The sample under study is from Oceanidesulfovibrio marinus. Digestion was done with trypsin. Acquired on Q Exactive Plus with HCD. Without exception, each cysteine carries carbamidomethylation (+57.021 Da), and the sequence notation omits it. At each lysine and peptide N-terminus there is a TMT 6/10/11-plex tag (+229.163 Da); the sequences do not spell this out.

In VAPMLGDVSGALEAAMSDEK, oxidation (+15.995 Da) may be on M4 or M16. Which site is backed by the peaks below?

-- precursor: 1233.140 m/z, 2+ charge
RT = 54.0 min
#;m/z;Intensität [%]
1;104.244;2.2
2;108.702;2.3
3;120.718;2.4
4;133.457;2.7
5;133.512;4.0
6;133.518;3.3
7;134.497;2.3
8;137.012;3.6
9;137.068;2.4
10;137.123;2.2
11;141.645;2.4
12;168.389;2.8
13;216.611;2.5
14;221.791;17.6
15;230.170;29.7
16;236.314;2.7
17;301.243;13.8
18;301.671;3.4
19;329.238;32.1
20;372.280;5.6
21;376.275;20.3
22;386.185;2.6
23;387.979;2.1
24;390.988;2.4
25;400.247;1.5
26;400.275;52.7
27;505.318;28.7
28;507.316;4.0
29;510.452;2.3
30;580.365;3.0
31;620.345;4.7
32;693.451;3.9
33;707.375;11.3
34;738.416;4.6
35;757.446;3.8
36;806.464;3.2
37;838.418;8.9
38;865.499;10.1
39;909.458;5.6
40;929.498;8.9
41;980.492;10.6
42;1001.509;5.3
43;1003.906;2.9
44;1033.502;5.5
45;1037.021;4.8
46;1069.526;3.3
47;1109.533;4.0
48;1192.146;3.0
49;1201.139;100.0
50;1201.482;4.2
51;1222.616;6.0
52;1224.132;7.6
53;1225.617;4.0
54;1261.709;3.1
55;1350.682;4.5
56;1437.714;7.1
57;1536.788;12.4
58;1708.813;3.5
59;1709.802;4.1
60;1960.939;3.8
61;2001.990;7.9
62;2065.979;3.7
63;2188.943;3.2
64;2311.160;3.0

The site is M4: VAPM(+15.99)LGDVSGALEAAMSDEK. The fragment evidence, y5 at 838.418, y7 at 980.492 and y13 at 1536.788, agrees with M4 but not with M16.

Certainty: 99%
Peak identities:
1201.139,prec-CH4SO 2+
400.275,b2
329.238,b1
230.170,cleaved tag
505.318,y2
376.275,y1
301.243,a1
1536.788,y13
707.375,y4
980.492,y7
865.499,b7-CH4SO
838.418,y5
929.498,b7
2001.990,y18-CH4SO
1224.132,prec-H2O 2+
1437.714,y12
1222.616,y9
372.280,a2
909.458,y6
1033.502,y18 2+
1001.509,y18-CH4SO 2+
620.345,y3
1350.682,y11
1109.533,y8
693.451,b5-CH4SO
1960.939,b18
757.446,b5
2065.979,y18
1708.813,y15
580.365,b4-CH4SO